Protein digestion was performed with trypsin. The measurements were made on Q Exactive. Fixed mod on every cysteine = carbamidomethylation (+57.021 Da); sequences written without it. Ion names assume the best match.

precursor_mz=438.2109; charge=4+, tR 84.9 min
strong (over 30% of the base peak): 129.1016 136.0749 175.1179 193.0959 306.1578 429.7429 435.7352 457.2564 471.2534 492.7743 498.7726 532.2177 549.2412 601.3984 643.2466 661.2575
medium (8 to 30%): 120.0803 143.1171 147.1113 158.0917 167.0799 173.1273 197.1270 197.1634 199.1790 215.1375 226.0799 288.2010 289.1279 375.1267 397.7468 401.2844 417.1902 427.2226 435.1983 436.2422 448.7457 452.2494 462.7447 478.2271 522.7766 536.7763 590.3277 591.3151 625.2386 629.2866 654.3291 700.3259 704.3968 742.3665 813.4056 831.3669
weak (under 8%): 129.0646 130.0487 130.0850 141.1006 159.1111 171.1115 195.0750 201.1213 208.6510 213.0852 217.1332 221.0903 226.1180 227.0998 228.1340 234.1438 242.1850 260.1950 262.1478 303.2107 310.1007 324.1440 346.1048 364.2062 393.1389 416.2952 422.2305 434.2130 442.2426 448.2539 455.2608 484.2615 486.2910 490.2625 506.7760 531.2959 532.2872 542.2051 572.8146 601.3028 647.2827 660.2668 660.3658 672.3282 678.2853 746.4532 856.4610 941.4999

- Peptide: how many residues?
  14 residues.

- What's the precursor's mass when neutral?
  1748.814 Da, from (m/z − 1.00728) × 4.

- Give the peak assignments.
  * 175.12 = y1 +R
* 306.16 = y2 +M
* 435.20 = y3 +E
* 549.24 = y4 +N
* 678.29 = y5 +E
* 242.19 = b2 +KI
* 435.74 = b7 2+
* 941.50 = b8 +A
* 471.25 = b8 2+
* 536.78 = b9 2+ +M
* 158.09 = y1-NH3
* 289.13 = y2-NH3
* 417.19 = y3-H2O
* 532.22 = y4-NH3
* 660.27 = y5-H2O
* 661.26 = y5-NH3
* 427.22 = b7-NH3 2+
* 462.74 = b8-NH3 2+

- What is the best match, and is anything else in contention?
  KIEEVRDAMENEMR
Confidence: 0.99

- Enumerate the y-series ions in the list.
  y1, y2, y3, y4 and y5.